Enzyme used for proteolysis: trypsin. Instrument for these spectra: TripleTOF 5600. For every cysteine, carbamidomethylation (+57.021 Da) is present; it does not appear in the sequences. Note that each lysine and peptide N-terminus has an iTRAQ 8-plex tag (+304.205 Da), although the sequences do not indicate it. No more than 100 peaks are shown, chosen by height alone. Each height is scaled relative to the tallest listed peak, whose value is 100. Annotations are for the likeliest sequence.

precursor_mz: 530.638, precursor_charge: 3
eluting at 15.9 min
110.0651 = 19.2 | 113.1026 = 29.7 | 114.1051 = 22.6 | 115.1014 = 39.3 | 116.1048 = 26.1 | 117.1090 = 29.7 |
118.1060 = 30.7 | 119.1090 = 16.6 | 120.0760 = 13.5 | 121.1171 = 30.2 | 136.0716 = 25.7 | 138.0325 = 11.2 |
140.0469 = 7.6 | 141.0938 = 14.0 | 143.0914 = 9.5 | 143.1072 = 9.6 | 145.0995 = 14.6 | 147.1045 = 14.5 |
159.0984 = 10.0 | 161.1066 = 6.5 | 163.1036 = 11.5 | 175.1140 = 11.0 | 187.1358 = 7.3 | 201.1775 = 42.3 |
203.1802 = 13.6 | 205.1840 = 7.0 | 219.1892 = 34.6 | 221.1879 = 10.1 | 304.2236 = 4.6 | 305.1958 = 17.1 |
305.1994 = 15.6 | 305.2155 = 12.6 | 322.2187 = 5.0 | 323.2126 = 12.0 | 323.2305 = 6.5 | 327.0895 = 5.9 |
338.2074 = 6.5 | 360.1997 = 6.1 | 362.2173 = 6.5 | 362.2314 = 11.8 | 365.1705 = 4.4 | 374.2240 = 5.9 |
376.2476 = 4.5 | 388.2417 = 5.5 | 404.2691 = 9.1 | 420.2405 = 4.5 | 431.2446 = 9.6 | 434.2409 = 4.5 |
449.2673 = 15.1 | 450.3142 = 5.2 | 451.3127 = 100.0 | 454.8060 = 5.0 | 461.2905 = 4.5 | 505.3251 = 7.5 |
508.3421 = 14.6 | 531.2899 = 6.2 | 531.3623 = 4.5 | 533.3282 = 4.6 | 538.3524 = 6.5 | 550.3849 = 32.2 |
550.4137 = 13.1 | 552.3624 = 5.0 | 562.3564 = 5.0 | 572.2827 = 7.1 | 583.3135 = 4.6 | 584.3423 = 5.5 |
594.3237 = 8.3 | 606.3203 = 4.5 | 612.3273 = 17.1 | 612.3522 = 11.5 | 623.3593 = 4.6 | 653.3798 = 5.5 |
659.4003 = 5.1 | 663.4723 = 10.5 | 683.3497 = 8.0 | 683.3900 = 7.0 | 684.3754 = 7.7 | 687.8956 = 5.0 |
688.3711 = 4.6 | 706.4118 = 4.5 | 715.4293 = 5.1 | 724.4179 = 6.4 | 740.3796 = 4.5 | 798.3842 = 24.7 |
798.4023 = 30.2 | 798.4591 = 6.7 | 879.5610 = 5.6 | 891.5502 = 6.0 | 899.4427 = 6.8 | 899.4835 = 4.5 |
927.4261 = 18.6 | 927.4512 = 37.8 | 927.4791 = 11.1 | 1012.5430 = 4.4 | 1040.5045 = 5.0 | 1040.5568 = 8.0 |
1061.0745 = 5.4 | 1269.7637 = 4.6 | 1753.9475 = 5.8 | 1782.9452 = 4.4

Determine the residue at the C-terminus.
Lysine, symbol K.

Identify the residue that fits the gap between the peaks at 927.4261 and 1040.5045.
Gap: 113.0784 | Match: leucine or isoleucine (L/I) | Residue mass: 113.0841

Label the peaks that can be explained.
y(1) = 451.3127; y(2) = 550.3849; y(3) = 663.4723; b(1) = 362.2314; b(2) = 449.2673; b(3) = 612.3273; b(5) = 798.4023; b(6) = 927.4261; b(7) = 1040.5045; y(4)-NH3++ = 388.2417; y(8)-NH3++ = 606.3203; b(3)-H2O = 594.3237; a(3) = 584.3423; a(6) = 899.4427; reporter ion = 113.1026; reporter ion = 114.1051; reporter ion = 115.1014; reporter ion = 116.1048; reporter ion = 117.1090; reporter ion = 118.1060; reporter ion = 119.1090; reporter ion = 121.1171

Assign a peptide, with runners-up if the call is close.
- GSYADELVK 99%

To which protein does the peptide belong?
Fructose-bisphosphate aldolase (Ahy_A03g016352, A0A445E365), residues 53 to 61 (not unique: other genes encoding it, 3).

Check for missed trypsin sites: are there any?
None were missed.

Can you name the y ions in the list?
y1, y2 and y3.